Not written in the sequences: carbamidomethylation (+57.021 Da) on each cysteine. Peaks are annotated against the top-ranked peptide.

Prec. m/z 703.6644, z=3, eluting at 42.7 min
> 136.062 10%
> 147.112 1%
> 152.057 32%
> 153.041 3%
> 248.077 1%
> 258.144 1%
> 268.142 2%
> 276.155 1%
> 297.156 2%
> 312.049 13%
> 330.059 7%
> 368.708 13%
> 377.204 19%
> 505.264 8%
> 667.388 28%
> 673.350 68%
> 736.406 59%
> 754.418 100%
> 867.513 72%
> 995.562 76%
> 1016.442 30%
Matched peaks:
* 147.112 = y1
* 276.155 = y2
* 377.204 = y3
* 505.264 = y4
* 673.350 = y6
* 667.388 = b6
* 754.418 = b7
* 995.562 = b9
* 258.144 = y2-H2O
* 1016.442 = y9-H3PO4
* 268.142 = b2-NH3
* 736.406 = b7-H2O
* 368.708 = b7-H2O^2+
* 297.156 = int. PAQ
What it could be:
- QRPLTASLQCNS(+79.97)PAQTEK, 98%
Formula: C83H142N27O33PS
Calculated mass: 2107.9722 Da
Mass error: -0.4 ppm
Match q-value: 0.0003
From protein: CGG triplet repeat-binding protein 1 (Cggbp1, Q8BHG9)
Protein positions: 83-100
Protein's organism: Mus musculus
Neutral mass: 2107.971 Da

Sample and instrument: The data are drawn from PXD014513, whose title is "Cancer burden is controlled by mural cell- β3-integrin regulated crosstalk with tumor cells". Sample organism: Mus musculus. The sample: extract: TiO2 phosphopeptide enrichment. Proteins were digested with trypsin. These spectra were measured on Q Exactive Plus.